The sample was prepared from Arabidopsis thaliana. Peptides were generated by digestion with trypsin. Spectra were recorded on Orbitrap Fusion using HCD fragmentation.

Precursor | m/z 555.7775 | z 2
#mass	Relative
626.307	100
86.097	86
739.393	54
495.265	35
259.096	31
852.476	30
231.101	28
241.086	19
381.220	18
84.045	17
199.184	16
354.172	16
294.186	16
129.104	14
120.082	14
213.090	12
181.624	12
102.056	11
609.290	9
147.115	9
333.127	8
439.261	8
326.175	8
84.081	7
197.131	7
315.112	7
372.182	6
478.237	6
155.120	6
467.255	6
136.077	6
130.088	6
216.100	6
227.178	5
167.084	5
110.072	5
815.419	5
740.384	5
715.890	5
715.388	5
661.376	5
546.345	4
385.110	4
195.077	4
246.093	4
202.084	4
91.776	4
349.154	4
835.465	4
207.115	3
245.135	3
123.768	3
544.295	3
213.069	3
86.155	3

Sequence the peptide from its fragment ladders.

At charge 2+, a precursor m/z of 555.7775 gives a neutral mass of 1109.540 Da.

y ladder, read from the C-terminal end, beginning with water plus a proton (19.018):
y1 147.115: +128.097 = K
y2 294.186: +147.071 = F
y3 381.220: +87.034 = S
y4 495.265: +114.045 = N
y5 626.307: +131.042 = M
y6 739.393: +113.086 = L/I
y7 852.476: +113.083 = L/I
Mass difference, last y ion to MH+: 258.07 = maybe E + E

b ladder (N-terminus first), start = proton (1.007):
b2 259.096: +258.089 = maybe E + E
b3 372.182: +113.086 = L/I

Sequence with mass gaps: <gap 258.089>LLMNSFK. L is written for L/I.

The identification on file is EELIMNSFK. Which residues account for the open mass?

- EE: calculated 258.085, observed 258.089
Its calculated mass is 1109.543 Da, and the precursor gives 1109.540.

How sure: very strong, 99%
Fragment assignments:
| m/z | ion |
|---|---|
| 147.115 | y1 |
| 294.186 | y2 |
| 381.220 | y3 |
| 495.265 | y4 |
| 626.307 | y5 |
| 739.393 | y6 |
| 852.476 | y7 |
| 259.096 | b2 |
| 372.182 | b3 |
| 129.104 | y1-H2O |
| 130.088 | y1-NH3 |
| 478.237 | y4-NH3 |
| 241.086 | b2-H2O |
| 354.172 | b3-H2O |
| 467.255 | b4-H2O |
| 102.056 | a1 |
| 231.101 | a2 |
| 199.184 | int. LI-CO |
| 202.084 | int. NS |
| 227.178 | int. LI |
| 245.135 | int. IM |
| 246.093 | int. MN |
| 333.127 | int. MNS |
| 349.154 | int. NSF |
| 84.045 | imm(E-H2O) |
| 84.081 | imm(K-NH3) |
| 86.097 | imm(L/I) |
| 120.082 | imm(F) |